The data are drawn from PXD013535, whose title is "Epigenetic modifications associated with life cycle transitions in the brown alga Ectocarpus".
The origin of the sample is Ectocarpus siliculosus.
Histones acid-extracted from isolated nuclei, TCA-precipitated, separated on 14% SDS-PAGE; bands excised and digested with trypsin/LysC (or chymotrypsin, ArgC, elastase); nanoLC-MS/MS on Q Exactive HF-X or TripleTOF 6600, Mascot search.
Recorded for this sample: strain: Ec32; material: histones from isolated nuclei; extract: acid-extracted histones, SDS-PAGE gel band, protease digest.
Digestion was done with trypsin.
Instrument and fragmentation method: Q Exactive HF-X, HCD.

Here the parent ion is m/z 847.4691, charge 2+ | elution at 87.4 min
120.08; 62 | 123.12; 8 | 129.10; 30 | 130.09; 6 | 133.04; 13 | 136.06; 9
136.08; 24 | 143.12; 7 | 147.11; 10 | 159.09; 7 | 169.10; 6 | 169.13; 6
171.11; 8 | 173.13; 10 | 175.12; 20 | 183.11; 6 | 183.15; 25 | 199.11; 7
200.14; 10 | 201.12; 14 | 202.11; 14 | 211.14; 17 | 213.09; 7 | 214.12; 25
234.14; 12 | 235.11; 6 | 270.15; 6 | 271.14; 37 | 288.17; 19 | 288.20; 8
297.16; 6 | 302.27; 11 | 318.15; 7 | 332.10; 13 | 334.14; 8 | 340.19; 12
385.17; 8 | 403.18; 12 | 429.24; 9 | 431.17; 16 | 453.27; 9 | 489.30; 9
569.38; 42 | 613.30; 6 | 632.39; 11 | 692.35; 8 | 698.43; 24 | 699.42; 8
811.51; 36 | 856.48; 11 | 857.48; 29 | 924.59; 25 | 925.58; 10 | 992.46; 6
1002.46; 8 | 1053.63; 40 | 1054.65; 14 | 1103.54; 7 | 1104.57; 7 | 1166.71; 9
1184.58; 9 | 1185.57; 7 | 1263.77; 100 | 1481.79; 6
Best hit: VNGC[+57.0215]PIELLEPAILR, 99%
Calculated monoisotopic mass: 1692.9233 Da; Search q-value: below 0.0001; From protein: 40S ribosomal protein S16 (Esi_0188_0002, D7FPA4)
Peak assignments: 1263.77 [y11] | 569.38 [y5] | 1053.63 [y9] | 271.14 [b3] | 811.51 [y7] | 214.12 [b2] | 924.59 [y8] | 183.15 [int PI-CO] | 698.43 [y6] | 175.12 [y1] | 211.14 [int PI] | 431.17 [b4] | 133.04 [imm C(cam)] | 332.10 [int NGC[+57.0215]] | 403.18 [a4] | 340.19 [int PIE] | 632.39 [y11(2+)] | 1166.71 [y10] | 453.27 [int PIEL] | 288.20 [y2] | 169.10 [int PA]